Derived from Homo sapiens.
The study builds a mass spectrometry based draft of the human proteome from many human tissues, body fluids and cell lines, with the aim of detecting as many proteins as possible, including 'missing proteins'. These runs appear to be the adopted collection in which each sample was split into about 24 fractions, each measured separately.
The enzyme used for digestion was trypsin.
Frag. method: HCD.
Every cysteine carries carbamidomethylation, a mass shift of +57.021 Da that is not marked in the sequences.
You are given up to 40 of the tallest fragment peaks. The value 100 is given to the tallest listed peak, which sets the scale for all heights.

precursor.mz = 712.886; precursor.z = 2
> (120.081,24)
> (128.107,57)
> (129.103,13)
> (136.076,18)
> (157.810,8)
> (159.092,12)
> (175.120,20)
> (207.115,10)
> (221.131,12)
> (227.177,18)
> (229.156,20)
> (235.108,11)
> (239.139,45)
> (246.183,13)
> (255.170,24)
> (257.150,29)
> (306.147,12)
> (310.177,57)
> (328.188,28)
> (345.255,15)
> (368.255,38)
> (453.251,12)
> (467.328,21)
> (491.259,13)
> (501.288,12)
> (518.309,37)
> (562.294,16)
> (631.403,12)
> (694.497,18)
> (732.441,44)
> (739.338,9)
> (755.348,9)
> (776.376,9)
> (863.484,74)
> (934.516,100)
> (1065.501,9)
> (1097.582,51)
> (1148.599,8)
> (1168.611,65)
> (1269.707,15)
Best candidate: [+42.0106]-LTAYAMTIPFVR
P(correct): 99%
Modified residues: acetylation on the N-terminus
Chemical formula: C67H105N15O17S
Intensity explained: 75%
Bond coverage: 8 of 11
From protein: Trifunctional enzyme subunit alpha, mitochondrial (HADHA, P40939)
Position in protein: 268-279
Protein's organism: Homo sapiens
Ions assigned:
* 120.081 = immonium F
* 128.107 = a1
* 136.076 = immonium Y
* 175.120 = y1
* 207.115 = int(AY-CO)
* 229.156 = a2
* 235.108 = int(AY)
* 239.139 = b2-H2O
* 257.150 = b2
* 306.147 = int(AYA)
* 310.177 = b3-H2O
* 328.188 = b3
* 491.259 = b4
* 501.288 = y4-NH3
* 518.309 = y4
* 562.294 = b5
* 631.403 = y5
* 732.441 = y6
* 776.376 = b7-H2O
* 863.484 = y7
* 934.516 = y8
* 1097.582 = y9
* 1168.611 = y10